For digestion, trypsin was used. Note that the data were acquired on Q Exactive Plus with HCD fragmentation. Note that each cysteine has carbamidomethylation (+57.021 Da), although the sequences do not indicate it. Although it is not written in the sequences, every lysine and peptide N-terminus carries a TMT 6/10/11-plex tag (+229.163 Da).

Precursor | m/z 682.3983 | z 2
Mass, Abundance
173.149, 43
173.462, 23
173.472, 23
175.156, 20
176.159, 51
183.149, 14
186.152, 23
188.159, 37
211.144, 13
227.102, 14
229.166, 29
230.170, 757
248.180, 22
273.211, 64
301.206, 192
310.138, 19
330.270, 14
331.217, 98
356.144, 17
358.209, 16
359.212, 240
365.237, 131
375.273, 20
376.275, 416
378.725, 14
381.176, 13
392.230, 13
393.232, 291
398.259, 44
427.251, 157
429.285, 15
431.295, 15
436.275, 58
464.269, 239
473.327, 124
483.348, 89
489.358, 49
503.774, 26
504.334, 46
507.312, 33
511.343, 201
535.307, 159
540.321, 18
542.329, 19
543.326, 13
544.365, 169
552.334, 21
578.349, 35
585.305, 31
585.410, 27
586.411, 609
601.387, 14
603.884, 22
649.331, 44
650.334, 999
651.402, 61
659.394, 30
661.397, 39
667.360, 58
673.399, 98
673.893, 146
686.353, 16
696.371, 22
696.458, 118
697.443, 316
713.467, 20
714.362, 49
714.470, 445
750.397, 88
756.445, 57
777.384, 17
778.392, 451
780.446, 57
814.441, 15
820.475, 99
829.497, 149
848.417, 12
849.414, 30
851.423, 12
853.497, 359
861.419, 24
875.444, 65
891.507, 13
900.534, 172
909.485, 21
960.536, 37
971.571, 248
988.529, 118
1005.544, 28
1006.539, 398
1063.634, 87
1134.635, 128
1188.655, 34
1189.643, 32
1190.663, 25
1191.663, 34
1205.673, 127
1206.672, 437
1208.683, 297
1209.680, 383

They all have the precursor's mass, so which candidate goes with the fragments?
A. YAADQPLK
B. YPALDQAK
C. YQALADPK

The answer is A, YAADQPLK. Matching b and y ions: 14 for A, 4 for B and 6 for C.

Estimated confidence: 0.99
Fragment annotation: int(PL-CO) = 183.149, int(PL) = 211.144, whole tag = 230.170, a1 = 365.237, y1 = 376.275, b1 = 393.232, a2 = 436.275, b2 = 464.269, y2 = 489.358, a3 = 507.312, b3 = 535.307, y3 = 586.411, b4 = 650.334, p-H2O(2+) = 673.399, p-NH3(2+) = 673.893, y4-H2O = 696.458, y4-NH3 = 697.443, y4 = 714.470, a5 = 750.397, b5 = 778.392, y5 = 829.497, b6 = 875.444, y6 = 900.534, a7 = 960.536, y7 = 971.571, b7 = 988.529
Further peaks fit a co-eluting peptide: APIPPDAPK, 2+, precursor 682.42. Ions: b2 = 398.259, y2 = 473.327, b3 = 511.343, y3 = 544.365, y4 = 659.394, y5 = 756.445, b6 = 820.475, y6 = 853.497, b7 = 891.507, y8 = 1063.634